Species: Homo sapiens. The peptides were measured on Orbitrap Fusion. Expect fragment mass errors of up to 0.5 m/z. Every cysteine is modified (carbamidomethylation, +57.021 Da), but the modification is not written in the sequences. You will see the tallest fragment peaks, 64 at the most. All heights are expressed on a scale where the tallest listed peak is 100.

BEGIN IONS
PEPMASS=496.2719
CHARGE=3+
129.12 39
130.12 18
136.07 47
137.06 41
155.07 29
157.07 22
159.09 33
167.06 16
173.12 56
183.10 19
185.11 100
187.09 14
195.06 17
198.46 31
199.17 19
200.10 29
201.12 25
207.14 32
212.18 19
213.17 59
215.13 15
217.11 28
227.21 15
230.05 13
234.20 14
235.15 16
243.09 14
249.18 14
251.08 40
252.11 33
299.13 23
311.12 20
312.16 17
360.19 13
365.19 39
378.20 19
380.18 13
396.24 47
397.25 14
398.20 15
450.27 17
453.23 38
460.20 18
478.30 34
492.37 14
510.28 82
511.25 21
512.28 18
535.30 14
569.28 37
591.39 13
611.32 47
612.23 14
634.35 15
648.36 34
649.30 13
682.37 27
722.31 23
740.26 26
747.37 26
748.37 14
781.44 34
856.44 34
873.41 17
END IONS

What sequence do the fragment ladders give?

The 3+ precursor ion, m/z 496.2719, has neutral mass 1485.794 Da.

Starting from water plus a proton (19.018), the y series reads from the C-terminus:
y ion 185.11: +166.09 = residues not identified by this step
y ion 299.13: +114.02 = tentatively N, or G + G
y ion 396.24: +97.11 = P
y ion 453.23: +56.99 = G
y ion 510.28: +57.05 = G
y ion 611.32: +101.04 = T
y ion 740.26: +128.94 = E
From the last y ion up to MH+: 746.54 = residues not identified by this step

b ladder from the N-terminus, baseline proton = 1.007:
b2 251.08: +250.07 = perhaps H + L/I, or S + Y (order unknown)
b3 365.19: +114.11 = N
b4 478.30: +113.11 = L/I
b5 591.39: +113.09 = L/I
b6 648.36: +56.97 = G
b7 747.37: +99.01 = V

Combined: [250.07 Da]NLLGVETGGP[114.02 Da][166.09 Da]. These steps give only the mass of each gap. Read L as L or I.

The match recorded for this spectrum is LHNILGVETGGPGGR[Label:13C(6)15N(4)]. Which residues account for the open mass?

250.07: LH, 250.143 by calculation
114.02: GG, 114.043 by calculation
166.09: R[Label:13C(6)15N(4)], 166.109 by calculation
Its calculated mass is 1485.793 Da, and the precursor gives 1485.794.

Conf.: 99%
Peak annotations:
183.10 b3++
185.11 y1
227.21 y5++
251.08 b2
299.13 y3
365.19 b3
378.20 y4-H2O
396.24 y4
397.25 y4 isotope
450.27 a4
453.23 y5
478.30 b4
510.28 y6
511.25 y6 isotope
591.39 b5
611.32 y7
612.23 y7 isotope
648.36 b6
649.30 b6 isotope
740.26 y8
747.37 b7
748.37 b7 isotope